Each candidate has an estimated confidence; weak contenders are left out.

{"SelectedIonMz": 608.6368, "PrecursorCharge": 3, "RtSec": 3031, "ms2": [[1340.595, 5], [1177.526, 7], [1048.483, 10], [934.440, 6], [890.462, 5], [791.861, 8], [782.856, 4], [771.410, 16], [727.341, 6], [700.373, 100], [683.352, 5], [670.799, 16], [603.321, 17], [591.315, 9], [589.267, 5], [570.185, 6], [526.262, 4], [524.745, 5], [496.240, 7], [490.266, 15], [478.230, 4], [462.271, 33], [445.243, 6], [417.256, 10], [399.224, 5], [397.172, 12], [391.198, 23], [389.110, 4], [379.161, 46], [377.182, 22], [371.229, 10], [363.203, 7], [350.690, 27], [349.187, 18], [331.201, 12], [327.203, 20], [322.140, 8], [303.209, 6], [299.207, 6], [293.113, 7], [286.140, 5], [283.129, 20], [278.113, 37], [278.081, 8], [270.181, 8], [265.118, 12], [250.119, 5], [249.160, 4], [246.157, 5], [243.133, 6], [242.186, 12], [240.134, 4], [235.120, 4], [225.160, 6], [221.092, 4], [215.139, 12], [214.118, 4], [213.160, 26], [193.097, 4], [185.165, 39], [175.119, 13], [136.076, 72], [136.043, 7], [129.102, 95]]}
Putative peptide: LKEIYENM[+31.9898]APGENKR (probable, 90%)
Modifications: dioxidation on M8
Theoretical neutral mass: 1822.8883 Da
Share of listed intensity explained: 39%
Backbone bonds with an ion: 11 of 14
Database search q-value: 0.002
Organism: Homo sapiens
Precursor neutral mass: 1822.889 Da
Ions assigned:
136.076 → imm Y
175.119 → y(1)+
225.160 → b(2)-NH3+
242.186 → b(2)+
350.690 → y(6)++
371.229 → b(3)+
417.256 → y(3)+
524.745 → y(9)++
526.262 → int PGENK
570.185 → int YENM[+31.9898]
589.267 → y(10)++
603.321 → y(5)+
670.799 → y(11)++
683.352 → y(6)-NH3+
700.373 → y(6)+
727.341 → y(12)++
771.410 → y(7)+
782.856 → y(13)-H2O++
791.861 → y(13)++
890.462 → b(7)+
934.440 → y(8)+
1048.483 → y(9)+
1177.526 → y(10)+
1340.595 → y(11)+

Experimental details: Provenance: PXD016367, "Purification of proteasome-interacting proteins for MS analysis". Organism(s): Homo sapiens. The digesting enzyme was trypsin. Tandem mass spectra were obtained on Q Exactive by means of HCD fragmentation.